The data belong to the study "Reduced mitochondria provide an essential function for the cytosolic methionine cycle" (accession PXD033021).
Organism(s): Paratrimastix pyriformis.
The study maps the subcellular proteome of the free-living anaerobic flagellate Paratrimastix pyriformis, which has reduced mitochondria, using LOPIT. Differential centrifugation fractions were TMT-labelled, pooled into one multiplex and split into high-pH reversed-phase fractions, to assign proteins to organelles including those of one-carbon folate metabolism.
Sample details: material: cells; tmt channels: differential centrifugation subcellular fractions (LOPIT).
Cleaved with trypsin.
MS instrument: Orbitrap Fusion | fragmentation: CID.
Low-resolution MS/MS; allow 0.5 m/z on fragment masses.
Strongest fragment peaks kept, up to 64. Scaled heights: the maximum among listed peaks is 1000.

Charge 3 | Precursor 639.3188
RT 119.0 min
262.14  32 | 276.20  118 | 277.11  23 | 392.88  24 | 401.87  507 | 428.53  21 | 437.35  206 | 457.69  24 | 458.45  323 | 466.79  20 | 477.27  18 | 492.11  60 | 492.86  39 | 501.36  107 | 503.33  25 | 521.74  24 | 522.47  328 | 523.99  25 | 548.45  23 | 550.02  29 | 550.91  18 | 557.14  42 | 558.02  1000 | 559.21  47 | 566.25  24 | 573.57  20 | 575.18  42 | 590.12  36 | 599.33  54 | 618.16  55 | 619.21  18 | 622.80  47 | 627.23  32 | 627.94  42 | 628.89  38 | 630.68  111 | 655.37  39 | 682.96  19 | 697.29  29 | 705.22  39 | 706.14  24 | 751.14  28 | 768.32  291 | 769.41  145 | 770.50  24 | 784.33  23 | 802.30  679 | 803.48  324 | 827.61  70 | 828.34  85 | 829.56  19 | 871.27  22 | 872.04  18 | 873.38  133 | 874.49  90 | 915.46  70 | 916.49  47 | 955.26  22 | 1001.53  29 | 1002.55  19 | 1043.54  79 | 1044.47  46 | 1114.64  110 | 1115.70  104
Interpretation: (tmt)-DFYLFQAPSDEQAR [99%]
PTMs: a TMT 6/10/11-plex tag on the N-terminus
Formula: C84[13C]4H127N20[15N]O27
Error: +1.6 ppm
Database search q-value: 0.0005
Protein match: Narbonolide/10-deoxymethynolide synthase PikA1 (PAPYR_8948, A0ABQ8U9J5)
Position in protein: 7509-7522
Species: Paratrimastix pyriformis
Cleavage: one end was not made by the enzyme
Order not shown by the fragments: D1-Y3, E11-R14
Annotation: 401.87 = y(7)^2+ | 437.35 = y(8)^2+ | 458.45 = b(5)^2+ | 501.36 = y(9)^2+ | 503.33 = y(4) | 522.47 = b(6)^2+ | 558.02 = b(7)^2+ | 618.16 = y(5) | 619.21 = y(5) M+1 | 627.23 = a(3) | 655.37 = b(3) | 705.22 = y(6) | 768.32 = b(4) | 769.41 = b(4) M+1 | 784.33 = y(7)-18 | 802.30 = y(7) | 803.48 = y(7) M+1 | 873.38 = y(8) | 874.49 = y(8) M+1 | 915.46 = b(5) | 916.49 = b(5) M+1 | 1001.53 = y(9) | 1002.55 = y(9) M+1 | 1043.54 = b(6) | 1044.47 = b(6) M+1 | 1114.64 = b(7)